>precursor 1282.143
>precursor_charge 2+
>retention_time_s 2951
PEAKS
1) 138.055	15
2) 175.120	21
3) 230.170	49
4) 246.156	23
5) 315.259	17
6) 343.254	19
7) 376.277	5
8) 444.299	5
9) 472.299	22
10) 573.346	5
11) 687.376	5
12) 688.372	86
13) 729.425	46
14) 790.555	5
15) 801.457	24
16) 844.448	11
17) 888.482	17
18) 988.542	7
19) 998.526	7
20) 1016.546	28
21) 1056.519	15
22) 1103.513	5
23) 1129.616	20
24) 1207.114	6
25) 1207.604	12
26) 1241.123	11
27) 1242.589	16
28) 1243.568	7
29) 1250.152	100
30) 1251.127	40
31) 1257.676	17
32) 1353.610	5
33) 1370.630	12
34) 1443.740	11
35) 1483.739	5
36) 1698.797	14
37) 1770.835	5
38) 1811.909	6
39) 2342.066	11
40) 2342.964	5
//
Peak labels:
* 175.120 = y1
* 246.156 = y2
* 729.425 = y6
* 844.448 = y7
* 343.254 = b1
* 472.299 = b2
* 573.346 = b3
* 688.372 = b4
* 801.457 = b5
* 888.482 = b6
* 1016.546 = b7
* 1129.616 = b8
* 1257.676 = b9
* 1443.740 = b11
* 1103.513 = y9-NH3
* 1242.589 = y11-CH4SO
* 1483.739 = y13-CH4SO
* 1811.909 = y16-CH4SO
* 998.526 = b7-H2O
* 315.259 = a1
* 444.299 = a2
* 230.170 = cleaved tag
Best candidate: [+229.1629]-LETDISQIQGEM[+15.9949]EDIIQEAR
Assignment confidence: 99%
Next best: none found
PTMs: a TMT 6/10/11-plex tag on the N-terminus and oxidation on M12
Formula: C104[13C]4H180N27[15N]O41S
Bond coverage: 14 of 19
Protein: Myosin-1 (MYH1, P12882)
Organism: Homo sapiens
Observed mass: 2562.271 Da
Order not shown by the fragments: G10-E11, M12-E13, I15-E18

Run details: In terms of species, the sample is from Homo sapiens. Recorded for this sample: run type: fraction series; material: synovial tissue; mixed groups: rheumatoid arthritis pools and osteoarthritis pools; extract: high pH reversed-phase peptide fraction. Protein digestion was performed with trypsin. The spectra come from Q Exactive, and fragmentation was by HCD.